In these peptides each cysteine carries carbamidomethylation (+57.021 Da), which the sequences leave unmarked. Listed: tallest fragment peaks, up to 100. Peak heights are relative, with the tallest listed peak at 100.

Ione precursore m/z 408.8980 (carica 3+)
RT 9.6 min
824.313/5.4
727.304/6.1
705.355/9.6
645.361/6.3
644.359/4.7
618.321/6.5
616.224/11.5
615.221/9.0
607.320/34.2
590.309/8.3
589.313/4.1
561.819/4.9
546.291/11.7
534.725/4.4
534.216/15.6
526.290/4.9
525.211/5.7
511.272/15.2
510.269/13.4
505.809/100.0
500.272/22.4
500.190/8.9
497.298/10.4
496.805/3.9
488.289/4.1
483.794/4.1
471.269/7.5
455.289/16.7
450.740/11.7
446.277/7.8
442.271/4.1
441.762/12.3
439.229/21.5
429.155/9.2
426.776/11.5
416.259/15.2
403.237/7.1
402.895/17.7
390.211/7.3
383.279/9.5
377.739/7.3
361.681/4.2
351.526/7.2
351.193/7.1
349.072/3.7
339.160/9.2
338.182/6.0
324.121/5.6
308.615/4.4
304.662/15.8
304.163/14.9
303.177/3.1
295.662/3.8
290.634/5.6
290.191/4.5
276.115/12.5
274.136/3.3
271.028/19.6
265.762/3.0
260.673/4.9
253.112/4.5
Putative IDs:
  RIIHSGDITGR (90%)
Modifications: none
Precursor mass error: -1.1 ppm
Explained intensity: 11%
Cleavages seen: 4 of 10
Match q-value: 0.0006
Protein's organism: Myxococcus xanthus
Marked peaks: 260.673 [b4(2+)] | 383.279 [b3] | 390.211 [b7(2+)] | 402.895 [p-H2O(3+)] | 446.277 [y4] | 526.290 [y10-NH3(2+)] | 618.321 [y6] | 705.355 [y7]
Looks chimeric with: GHSM[Oxidation]ADPATYR (3+, m/z 407.85): 338.182 [y2] | 429.155 [b4] | 439.229 [y3] | 510.269 [y4] | 607.320 [y5] | 615.221 [b6]

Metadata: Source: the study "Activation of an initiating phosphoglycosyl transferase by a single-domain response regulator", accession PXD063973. The analysed material came from Myxococcus xanthus DK 1622. Sample conditions: strain: DK1622 background; material: cells. Digestion of the proteins employed trypsin. Note that the data were acquired on Orbitrap Exploris 480 with HCD fragmentation.